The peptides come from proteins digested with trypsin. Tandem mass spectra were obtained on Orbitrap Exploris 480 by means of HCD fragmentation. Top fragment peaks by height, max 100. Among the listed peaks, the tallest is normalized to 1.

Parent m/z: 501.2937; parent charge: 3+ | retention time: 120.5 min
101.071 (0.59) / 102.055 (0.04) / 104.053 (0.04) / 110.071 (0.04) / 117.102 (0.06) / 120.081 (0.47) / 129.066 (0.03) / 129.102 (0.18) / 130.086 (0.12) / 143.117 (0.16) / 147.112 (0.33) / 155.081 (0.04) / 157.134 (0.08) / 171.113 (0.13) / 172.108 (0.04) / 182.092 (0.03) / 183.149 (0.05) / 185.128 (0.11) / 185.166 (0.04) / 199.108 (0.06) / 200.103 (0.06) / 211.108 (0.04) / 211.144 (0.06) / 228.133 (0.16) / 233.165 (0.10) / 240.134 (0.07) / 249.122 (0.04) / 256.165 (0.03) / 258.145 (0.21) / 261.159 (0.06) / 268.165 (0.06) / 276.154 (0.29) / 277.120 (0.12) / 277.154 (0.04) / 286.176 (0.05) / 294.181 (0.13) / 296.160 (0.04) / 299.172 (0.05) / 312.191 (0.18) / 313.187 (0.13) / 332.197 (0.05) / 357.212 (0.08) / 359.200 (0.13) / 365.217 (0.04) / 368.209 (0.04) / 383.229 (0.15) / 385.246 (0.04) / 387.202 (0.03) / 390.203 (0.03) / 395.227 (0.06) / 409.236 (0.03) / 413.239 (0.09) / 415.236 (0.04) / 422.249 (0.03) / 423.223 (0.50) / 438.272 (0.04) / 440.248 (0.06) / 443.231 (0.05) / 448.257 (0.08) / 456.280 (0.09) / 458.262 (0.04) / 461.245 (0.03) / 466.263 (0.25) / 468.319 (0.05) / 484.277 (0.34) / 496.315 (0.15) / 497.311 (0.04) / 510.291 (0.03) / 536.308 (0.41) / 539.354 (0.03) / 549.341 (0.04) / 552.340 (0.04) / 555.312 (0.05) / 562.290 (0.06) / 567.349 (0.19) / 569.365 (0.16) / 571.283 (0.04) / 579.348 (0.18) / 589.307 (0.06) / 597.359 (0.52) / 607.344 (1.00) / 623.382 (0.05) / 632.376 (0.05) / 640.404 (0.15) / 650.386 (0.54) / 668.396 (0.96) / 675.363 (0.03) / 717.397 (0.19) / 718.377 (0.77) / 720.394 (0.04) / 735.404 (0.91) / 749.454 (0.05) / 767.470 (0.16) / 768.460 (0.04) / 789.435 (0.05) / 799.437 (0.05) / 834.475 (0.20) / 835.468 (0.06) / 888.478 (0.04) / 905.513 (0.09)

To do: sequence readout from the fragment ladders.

Neutral precursor mass: 1500.859 Da, from m/z 501.2937 at charge 3+.

y series from the C-terminal end, starting value H2O + H+ (19.018):
y1 147.112: +128.094 = K
y2 276.154: +129.042 = E
y3 423.223: +147.069 = F
y4 536.308: +113.085 = L/I
y5 607.344: +71.036 = A
y6 735.404: +128.060 = Q
y7 834.475: +99.071 = V
y8 905.513: +71.038 = A
MH+ minus the last y ion: 596.35 = unidentified residues

b ladder (N-terminus first), start = proton (1.007):
b2 199.108: +198.101 = a gap consistent with P + T
b3 312.191: +113.083 = L/I
b4 413.239: +101.048 = T
b5 484.277: +71.038 = A
b6 597.359: +113.082 = L/I
b7 668.396: +71.037 = A
b8 767.470: +99.074 = V

Together the steps give [gap 198.101]LTALAVQALFEK, with each open stretch written as its mass. Any L could be I.

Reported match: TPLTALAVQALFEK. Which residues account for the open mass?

198.101: TP, 198.100 by calculation
The whole peptide comes to 1500.855 Da, against 1500.859 measured.

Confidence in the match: confident, 99%
Peak assignments: 101.071 -> imm(Q) | 102.055 -> imm(E) | 120.081 -> imm(F) | 129.102 -> y1-H2O | 130.086 -> y1-NH3 | 147.112 -> y1 | 157.134 -> int. AL-CO | 171.113 -> a2 | 172.108 -> int. QA-CO | 183.149 -> int. PL-CO | 185.128 -> int. AL | 199.108 -> b2 | 200.103 -> int. QA | 211.144 -> int. PL | 228.133 -> int. VQ | 233.165 -> int. LF-CO | 249.122 -> int. FE-CO | 256.165 -> int. ALA | 258.145 -> y2-H2O | 261.159 -> int. LF | 268.165 -> int. LTA-H2O | 276.154 -> y2 | 277.120 -> int. FE | 286.176 -> int. LTA | 294.181 -> b3-H2O | 299.172 -> int. AVQ | 312.191 -> b3 | 313.187 -> int. QAL | 332.197 -> int. ALF | 357.212 -> int. TALA | 359.200 -> y6-H2O^2+ | 368.209 -> y6^2+ | 383.229 -> int. PLTA | 385.246 -> a4 | 390.203 -> int. LFE | 395.227 -> b4-H2O | 413.239 -> b4 | 423.223 -> y3 | 456.280 -> a5 | 466.263 -> b5-H2O | 484.277 -> b5 | 496.315 -> int. PLTAL | 536.308 -> y4 | 567.349 -> int. PLTALA | 569.365 -> a6 | 579.348 -> b6-H2O | 597.359 -> b6 | 607.344 -> y5 | 640.404 -> a7 | 650.386 -> b7-H2O | 668.396 -> b7 | 717.397 -> y6-H2O | 718.377 -> y6-NH3 | 735.404 -> y6 | 749.454 -> b8-H2O | 767.470 -> b8 | 834.475 -> y7 | 888.478 -> y8-NH3 | 905.513 -> y8